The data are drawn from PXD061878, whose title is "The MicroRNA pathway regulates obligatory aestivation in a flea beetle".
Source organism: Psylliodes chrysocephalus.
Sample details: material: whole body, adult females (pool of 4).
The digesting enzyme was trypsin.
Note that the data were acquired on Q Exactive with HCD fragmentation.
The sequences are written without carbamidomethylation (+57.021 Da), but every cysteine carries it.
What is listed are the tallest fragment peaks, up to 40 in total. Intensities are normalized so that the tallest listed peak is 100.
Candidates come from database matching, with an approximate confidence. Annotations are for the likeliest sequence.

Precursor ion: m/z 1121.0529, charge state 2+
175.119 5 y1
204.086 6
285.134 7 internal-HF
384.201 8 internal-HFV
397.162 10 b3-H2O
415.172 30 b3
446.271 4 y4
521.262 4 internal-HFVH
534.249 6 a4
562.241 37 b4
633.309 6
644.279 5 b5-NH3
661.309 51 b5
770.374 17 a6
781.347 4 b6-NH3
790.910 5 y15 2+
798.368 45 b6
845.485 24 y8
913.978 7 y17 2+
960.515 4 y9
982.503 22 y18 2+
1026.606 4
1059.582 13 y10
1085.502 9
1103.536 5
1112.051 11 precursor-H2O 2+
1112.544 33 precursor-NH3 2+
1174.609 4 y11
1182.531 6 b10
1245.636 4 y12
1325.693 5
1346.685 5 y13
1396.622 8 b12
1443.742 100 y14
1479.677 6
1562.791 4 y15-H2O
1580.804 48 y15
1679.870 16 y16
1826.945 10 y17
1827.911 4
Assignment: NYHFVHPTADVDSVVNGTIR [99%]
PTMs: none | Molecular formula: C99H149N29O31 | Monoisotopic mass: 2240.0974 Da | Error: -2.8 ppm | Matched intensity: 92% | Bonds covered: 13 of 19 | Source protein: Multifunctional fusion protein (PSYICH_LOCUS15693, A0A9P0GGQ2) | Residues: 324-343 | Neutral mass: 2240.091 Da